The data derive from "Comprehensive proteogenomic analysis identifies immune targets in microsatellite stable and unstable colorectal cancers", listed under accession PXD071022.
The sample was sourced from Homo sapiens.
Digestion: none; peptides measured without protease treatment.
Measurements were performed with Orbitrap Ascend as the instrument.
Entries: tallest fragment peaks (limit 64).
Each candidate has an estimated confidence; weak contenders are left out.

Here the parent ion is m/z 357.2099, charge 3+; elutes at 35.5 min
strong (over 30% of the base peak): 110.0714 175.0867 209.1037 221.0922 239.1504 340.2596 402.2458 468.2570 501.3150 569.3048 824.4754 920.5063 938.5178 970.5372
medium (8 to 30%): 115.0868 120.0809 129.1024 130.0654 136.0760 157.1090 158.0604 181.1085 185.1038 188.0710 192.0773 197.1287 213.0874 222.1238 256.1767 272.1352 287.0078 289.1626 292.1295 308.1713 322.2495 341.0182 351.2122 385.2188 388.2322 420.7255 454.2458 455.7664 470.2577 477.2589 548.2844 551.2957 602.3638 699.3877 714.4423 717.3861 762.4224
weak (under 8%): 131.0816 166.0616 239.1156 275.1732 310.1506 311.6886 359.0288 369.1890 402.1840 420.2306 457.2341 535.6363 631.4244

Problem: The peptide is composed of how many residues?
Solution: Number of residues: 9.

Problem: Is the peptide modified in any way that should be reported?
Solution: Modifications to report: none.

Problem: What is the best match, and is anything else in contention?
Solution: {"VRPDTVRNL": "99%"}

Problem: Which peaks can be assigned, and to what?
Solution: 938.5178 is b8, 239.1504 is b2-NH3, 468.2570 is b4, 402.2458 is y3, 501.3150 is y4, 824.4754 is b7, 569.3048 is b5, 920.5063 is b8-H2O, 970.5372 is y8, 602.3638 is y5, 256.1767 is b2, 551.2957 is b5-H2O, 717.3861 is y6, 120.0809 is b2-NH3 2+, 385.2188 is y3-NH3, 213.0874 is int PD, 477.2589 is y8-NH3 2+, 369.1890 is int RPD

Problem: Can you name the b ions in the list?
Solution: b2, b4, b5, b7 and b8.